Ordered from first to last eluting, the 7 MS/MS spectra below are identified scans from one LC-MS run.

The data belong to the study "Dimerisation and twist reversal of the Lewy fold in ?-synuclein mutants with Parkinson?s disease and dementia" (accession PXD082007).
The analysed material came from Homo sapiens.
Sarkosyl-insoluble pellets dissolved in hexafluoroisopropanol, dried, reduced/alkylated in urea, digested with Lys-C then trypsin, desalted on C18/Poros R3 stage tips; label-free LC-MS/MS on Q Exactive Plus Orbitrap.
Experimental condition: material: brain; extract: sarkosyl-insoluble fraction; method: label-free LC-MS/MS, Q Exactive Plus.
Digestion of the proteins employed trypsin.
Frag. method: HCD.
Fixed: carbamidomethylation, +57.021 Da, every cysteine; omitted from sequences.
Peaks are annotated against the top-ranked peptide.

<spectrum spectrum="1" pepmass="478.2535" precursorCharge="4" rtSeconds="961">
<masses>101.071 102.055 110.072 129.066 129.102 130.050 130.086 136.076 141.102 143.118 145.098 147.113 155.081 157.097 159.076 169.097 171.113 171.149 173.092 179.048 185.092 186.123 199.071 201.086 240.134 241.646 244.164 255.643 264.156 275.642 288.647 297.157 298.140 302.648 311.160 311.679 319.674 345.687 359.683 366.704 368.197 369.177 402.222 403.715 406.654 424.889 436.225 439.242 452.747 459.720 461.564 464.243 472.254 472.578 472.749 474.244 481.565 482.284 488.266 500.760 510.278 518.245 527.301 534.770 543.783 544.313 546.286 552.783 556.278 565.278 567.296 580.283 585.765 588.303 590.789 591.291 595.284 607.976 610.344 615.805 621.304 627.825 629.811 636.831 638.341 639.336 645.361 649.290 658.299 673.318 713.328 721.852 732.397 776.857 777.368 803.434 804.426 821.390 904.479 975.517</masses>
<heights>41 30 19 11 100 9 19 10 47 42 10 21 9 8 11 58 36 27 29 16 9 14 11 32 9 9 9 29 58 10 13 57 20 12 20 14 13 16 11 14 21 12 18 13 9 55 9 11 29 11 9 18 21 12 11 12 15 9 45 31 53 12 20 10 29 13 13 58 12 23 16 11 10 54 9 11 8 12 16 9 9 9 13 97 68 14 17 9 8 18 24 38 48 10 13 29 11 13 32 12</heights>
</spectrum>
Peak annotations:
- y1 +K, 147.113
- y2 +P, 244.164
- y5 +SRG, 544.313
- y6 +T, 645.361
- y7 +S, 732.397
- y7++, 366.704
- y8 +A, 803.434
- y8++, 402.222
- y9 +T, 904.479
- y9++, 452.747
- y10 +A, 975.517
- y10++, 488.266
- y11++ +E, 552.783
- y12++ +A, 588.303
- y13++ +P, 636.831
- y13+++, 424.889
- y17++++, 436.225
- b2 +AP, 169.097
- b5 +RGQ, 510.278
- b5++, 255.643
- b6 +Q, 638.341
- b6++, 319.674
- b7++ +P, 368.197
- b8++ +A, 403.715
- b17+++, 556.278
- y1-H2O, 129.102
- y1-NH3, 130.086
- y5-NH3, 527.301
- y11-H2O++, 543.783
- y13-H2O++, 627.825
- b6-NH3, 621.304
- b6-NH3++, 311.160
- b7-NH3++, 359.683
- b9-NH3++, 459.720
- a2, 141.102
- a5, 482.284
- a6, 610.344
- int AT-CO, 145.098
- int GP, 155.081
- int AS, 159.076
- int AT, 173.092
- int AE, 201.086
- int QPA, 297.157
- int PAE, 298.140
- int PAEA, 369.177
- int PRGQ, 439.242
- int PRGQQ, 567.296
- imm Q, 101.071
- imm E, 102.055
Peptide candidates:
1. APRGQQPAEATASTSRGPK: highly likely, 90%

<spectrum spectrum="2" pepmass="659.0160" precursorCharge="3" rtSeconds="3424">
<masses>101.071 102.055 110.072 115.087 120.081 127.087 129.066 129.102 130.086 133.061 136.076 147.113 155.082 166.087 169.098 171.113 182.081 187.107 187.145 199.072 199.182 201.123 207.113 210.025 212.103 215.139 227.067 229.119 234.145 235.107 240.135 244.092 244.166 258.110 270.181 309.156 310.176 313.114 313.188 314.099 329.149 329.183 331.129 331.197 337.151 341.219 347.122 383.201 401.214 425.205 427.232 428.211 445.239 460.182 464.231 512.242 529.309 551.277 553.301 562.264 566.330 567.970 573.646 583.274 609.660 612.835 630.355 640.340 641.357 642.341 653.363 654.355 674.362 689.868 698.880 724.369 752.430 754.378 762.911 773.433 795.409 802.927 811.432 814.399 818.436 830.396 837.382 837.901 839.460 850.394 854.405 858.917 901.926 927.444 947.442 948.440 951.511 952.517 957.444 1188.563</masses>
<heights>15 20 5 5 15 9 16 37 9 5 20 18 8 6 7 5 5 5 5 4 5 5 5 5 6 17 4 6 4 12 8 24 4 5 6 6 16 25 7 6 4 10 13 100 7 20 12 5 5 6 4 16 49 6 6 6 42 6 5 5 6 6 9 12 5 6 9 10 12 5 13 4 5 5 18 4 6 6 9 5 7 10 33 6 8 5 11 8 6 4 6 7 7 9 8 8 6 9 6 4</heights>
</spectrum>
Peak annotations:
- y1 +K, 147.113
- y2 +P, 244.166
- y3 +P, 341.219
- y3++, 171.113
- y6 +GPA, 566.330
- y7 +S, 653.363
- y8 +V, 752.430
- y9 +S, 839.460
- y12++ +RQT, 612.835
- y14++ +AT, 698.880
- y15++ +Q, 762.911
- y16++ +P, 811.432
- y17+++ +P, 573.646
- y1-H2O, 129.102
- y1-NH3, 130.086
- y13-H2O++, 654.355
- y16-NH3++, 802.927
- b4-NH3, 337.151
- b6-NH3, 562.264
- b9-H2O++, 445.239
- a1, 101.071
Peptide candidates:
1. QAGPPQATRQTSVSGPAPPK: almost certain, 99%

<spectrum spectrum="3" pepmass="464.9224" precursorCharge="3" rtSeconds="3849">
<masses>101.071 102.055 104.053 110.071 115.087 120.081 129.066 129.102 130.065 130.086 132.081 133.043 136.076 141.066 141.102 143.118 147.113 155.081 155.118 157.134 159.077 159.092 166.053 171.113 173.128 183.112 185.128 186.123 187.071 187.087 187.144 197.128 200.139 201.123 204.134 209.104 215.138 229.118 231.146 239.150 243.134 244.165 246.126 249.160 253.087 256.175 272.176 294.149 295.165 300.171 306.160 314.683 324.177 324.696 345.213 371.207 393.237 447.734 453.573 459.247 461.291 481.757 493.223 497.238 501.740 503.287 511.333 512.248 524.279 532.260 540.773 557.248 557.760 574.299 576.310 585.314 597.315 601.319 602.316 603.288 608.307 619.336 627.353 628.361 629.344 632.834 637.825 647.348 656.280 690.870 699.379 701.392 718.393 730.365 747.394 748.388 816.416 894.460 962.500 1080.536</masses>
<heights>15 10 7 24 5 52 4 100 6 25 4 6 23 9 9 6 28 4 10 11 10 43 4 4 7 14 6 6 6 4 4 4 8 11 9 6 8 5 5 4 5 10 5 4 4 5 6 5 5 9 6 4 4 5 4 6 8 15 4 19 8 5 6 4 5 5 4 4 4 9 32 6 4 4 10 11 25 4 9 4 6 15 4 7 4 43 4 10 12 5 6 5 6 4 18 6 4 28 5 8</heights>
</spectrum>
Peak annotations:
- y1 +K, 147.113
- y5, 619.336
- y6 +Q, 747.394
- y7 +F, 894.460
- y7++, 447.734
- y8 +W, 1080.536
- y8++, 540.773
- y9++ +L, 597.315
- y10++ +A, 632.834
- b2 +KA, 200.139
- b9++, 574.299
- y1-H2O, 129.102
- y1-NH3, 130.086
- y6-NH3, 730.365
- y8-NH3++, 532.260
- b2-NH3, 183.112
- b5-H2O, 628.361
- b5-NH3, 629.344
- b5-H2O++, 314.683
- parent-NH3+++, 459.247
- int AL-CO, 157.134
- int AL, 185.128
- int LW-CO, 272.176
- int LW, 300.171
- int ALW, 371.207
- imm Q, 101.071
- imm F, 120.081
- imm C(cam), 133.043
- imm W, 159.092
Peptide candidates:
1. KALWFQGRCVK: almost certain, 99%

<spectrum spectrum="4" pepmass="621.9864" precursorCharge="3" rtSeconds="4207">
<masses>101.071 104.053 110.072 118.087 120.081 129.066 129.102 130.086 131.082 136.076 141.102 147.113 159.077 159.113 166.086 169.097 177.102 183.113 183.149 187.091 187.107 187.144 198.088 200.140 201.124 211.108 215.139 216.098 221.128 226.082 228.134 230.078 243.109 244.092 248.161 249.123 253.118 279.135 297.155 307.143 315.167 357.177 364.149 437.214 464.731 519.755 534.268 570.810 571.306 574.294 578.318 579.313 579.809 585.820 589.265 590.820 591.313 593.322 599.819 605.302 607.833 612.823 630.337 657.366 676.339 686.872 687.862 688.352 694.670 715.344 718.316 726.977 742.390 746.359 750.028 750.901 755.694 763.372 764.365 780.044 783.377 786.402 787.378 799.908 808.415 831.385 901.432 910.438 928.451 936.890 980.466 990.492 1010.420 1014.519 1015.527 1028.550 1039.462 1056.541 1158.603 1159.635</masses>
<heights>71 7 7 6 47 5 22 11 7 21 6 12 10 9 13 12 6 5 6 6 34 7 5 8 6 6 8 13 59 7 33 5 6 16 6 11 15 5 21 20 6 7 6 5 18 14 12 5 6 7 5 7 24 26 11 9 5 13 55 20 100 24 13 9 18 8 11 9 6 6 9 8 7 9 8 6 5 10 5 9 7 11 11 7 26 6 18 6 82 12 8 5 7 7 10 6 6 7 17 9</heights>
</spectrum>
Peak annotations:
- y1 +K, 147.113
- y3++ +LG, 159.113
- y10, 1158.603
- y10++, 579.809
- y11++ +T, 630.337
- y12++ +L, 686.872
- y13++ +Q, 750.901
- y14++ +D, 808.415
- b2 +TF, 249.123
- b3 +D, 364.149
- y1-H2O, 129.102
- y1-NH3, 130.086
- y2-NH3, 187.107
- y10-H2O++, 570.810
- y13-NH3++, 742.390
- y14-NH3++, 799.908
- a2, 221.128
- int DQL, 357.177
- imm Q, 101.071
- imm F, 120.081
- y10-H2O++ isotope, 571.306
Peptide candidates:
1. TFDQLTPDESKERLGK: highly likely, 90%

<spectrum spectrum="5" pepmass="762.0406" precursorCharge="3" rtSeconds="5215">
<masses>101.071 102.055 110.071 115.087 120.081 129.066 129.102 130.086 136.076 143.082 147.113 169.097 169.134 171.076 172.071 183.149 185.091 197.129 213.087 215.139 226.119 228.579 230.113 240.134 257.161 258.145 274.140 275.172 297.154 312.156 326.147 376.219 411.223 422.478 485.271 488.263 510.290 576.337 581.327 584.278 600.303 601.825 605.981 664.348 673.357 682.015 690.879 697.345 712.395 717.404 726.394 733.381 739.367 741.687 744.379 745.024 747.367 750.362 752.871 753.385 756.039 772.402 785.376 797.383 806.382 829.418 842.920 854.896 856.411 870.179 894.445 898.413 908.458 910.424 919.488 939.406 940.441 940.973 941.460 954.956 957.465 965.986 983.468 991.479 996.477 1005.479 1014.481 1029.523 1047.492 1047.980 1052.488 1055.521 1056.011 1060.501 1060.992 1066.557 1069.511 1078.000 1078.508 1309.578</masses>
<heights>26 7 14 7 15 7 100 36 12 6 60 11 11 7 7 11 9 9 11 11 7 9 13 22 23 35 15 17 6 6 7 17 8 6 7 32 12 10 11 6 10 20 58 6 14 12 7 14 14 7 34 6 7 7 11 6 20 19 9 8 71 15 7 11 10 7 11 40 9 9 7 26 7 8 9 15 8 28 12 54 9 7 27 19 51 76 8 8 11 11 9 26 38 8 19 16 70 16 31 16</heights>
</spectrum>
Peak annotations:
- y1 +K, 147.113
- y2 +Q, 275.172
- y3 +T, 376.219
- y5 +SL, 576.337
- y8++ +QRD, 488.263
- y11++ +LQE, 673.357
- y15++, 908.458
- y16++ +D, 965.986
- y17+++ +I, 682.015
- b8, 939.406
- b9 +L, 1052.488
- b13++, 797.383
- b14++ +D, 854.896
- b15++ +S, 898.413
- b16++ +L, 954.956
- b17++ +T, 1005.479
- b18++ +Q, 1069.511
- y1-H2O, 129.102
- y1-NH3, 130.086
- y2-H2O, 257.161
- y2-NH3, 258.145
- y11-H2O++, 664.348
- y16-NH3++, 957.465
- b17-H2O++, 996.477
- b18-H2O++, 1060.501
- b18-NH3++, 1060.992
- a2, 213.087
- parent-H2O+++, 756.039
- int LT-H2O, 197.129
- int LT, 215.139
- int TQ, 230.113
- imm Q, 101.071
- imm E, 102.055
Peptide candidates:
1. [-17.0265]-QEIDNARELQEQRDSLTQK: almost certain, 99%

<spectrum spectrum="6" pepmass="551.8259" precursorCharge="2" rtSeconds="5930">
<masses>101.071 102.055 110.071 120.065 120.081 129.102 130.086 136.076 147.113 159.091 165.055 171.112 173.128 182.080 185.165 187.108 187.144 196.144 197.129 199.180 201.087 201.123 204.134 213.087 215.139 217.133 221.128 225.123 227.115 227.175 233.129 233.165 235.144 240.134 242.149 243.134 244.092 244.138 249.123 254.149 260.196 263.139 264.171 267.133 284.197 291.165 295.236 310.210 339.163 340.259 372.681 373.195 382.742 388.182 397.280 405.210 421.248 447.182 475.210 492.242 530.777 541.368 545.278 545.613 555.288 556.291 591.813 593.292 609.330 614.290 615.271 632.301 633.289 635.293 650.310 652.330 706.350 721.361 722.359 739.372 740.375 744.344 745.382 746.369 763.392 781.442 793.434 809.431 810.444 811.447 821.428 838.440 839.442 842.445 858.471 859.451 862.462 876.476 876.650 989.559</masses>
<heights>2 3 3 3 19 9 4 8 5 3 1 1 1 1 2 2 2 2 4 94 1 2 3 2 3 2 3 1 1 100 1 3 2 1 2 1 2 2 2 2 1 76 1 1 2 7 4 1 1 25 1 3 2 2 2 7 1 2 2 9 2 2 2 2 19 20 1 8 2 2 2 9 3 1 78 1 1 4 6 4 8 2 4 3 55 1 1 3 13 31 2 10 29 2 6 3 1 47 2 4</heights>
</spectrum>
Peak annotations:
- y1 +K, 147.113
- y2 +G, 204.134
- y3 +S, 291.165
- y4 +N, 405.210
- y5 +S, 492.242
- y6 +T, 593.292
- y7 +G, 650.310
- y8 +L, 763.392
- y9 +L, 876.476
- y10 +L, 989.559
- b2 +LL, 227.175
- b3 +L, 340.259
- y1-H2O, 129.102
- y1-NH3, 130.086
- y2-NH3, 187.108
- y4-NH3, 388.182
- y5-NH3, 475.210
- y7-H2O, 632.301
- y7-NH3, 633.289
- y8-H2O, 745.382
- y8-NH3, 746.369
- y8-H2O++, 373.195
- y9-H2O, 858.471
- y9-NH3, 859.451
- a2, 199.180
- int LG, 171.112
- int LLG, 284.197
- int LLLG, 397.280
Peptide candidates:
1. LLLLGTSNSGK: almost certain, 99%

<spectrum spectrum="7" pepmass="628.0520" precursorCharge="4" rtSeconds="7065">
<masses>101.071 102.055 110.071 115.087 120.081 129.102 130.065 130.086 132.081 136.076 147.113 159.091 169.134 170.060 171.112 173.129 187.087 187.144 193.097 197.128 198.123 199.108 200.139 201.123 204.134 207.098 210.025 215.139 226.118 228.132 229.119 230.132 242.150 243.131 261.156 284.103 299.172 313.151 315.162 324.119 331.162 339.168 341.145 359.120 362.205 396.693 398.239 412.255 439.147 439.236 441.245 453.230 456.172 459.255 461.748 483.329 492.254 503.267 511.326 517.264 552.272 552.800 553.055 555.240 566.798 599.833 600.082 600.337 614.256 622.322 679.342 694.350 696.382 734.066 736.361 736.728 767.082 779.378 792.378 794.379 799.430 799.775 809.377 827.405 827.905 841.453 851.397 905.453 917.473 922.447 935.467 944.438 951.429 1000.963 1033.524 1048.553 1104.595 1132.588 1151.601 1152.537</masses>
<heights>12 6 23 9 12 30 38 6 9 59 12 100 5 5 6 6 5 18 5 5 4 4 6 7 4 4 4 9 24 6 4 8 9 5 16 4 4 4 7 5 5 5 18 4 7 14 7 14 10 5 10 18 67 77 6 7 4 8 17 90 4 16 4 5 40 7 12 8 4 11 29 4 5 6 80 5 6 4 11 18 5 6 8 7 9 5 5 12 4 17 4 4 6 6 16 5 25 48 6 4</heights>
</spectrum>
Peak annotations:
- y1 +K, 147.113
- y2 +G, 204.134
- y3 +G, 261.156
- y4 +T, 362.205
- y5 +P, 459.255
- y5++, 230.132
- y6 +Y, 622.322
- y7 +G, 679.342
- y8 +G, 736.361
- y9 +W, 922.447
- b4, 492.254
- b5++ +H, 315.162
- b6 +Y, 792.378
- b6++, 396.693
- b7 +L, 905.453
- b7++, 453.230
- b8 +Q, 1033.524
- b8++, 517.264
- b9 +V, 1132.588
- b9++, 566.798
- b13++, 794.379
- b16++ +WGG, 944.438
- y1-H2O, 129.102
- y1-NH3, 130.086
- y5-H2O, 441.245
- y18-NH3++, 1000.963
- a9, 1104.595
- int VP-CO, 169.134
- int PT-CO, 171.112
- int VP, 197.128
- int PQ-CO, 198.123
- int PT, 199.108
- int QV-CO, 200.139
- int PQ, 226.118
- int QV, 228.132
- int LQ, 242.150
- int PTGG, 313.151
- int PQD, 341.145
- int QDD, 359.120
- int PQDD, 456.172
- imm Q, 101.071
- imm H, 110.071
- imm Y, 136.076
- imm W, 159.091
Peptide candidates:
1. ARTYHYLQVPQDDWGGYPTGGK: almost certain, 99%